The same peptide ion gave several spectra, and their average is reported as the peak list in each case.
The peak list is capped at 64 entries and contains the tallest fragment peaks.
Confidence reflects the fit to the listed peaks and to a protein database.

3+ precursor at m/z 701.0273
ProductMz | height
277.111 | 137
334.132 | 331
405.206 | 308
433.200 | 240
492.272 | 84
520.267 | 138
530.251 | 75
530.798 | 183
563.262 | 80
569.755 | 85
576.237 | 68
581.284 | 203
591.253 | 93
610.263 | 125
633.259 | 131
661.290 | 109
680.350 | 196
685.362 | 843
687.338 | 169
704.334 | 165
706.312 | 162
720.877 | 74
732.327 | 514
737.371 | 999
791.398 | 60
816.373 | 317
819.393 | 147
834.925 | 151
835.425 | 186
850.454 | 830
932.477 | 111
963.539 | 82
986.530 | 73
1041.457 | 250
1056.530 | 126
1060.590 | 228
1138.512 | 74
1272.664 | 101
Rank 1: FEGVPMAPPDPILGVSEAFK, secure, 99%
Mods: none | Formula: C98H149N21O28S | Monoisotopic mass: 2100.0602 Da | Matched intensity: 78% | Bond coverage: 13 of 19
Fragment ions: 277.111 -> b2, 334.132 -> b3, 405.206 -> a4, 433.200 -> b4, 520.267 -> internal PPDPI, 530.251 -> b5, 530.798 -> y10^2+, 581.284 -> y5, 661.290 -> b6, 680.350 -> y6, 685.362 -> y13^2+, 704.334 -> a7, 720.877 -> y14^2+, 732.327 -> b7, 737.371 -> y7, 834.925 -> y16^2+, 835.425 -> y16^2+ isotope, 850.454 -> y8, 963.539 -> y9, 1041.457 -> b10, 1060.590 -> y10, 1138.512 -> b11, 1272.664 -> y12

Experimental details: The biological source of the sample is Zea mays. Fragment ions were generated by CID.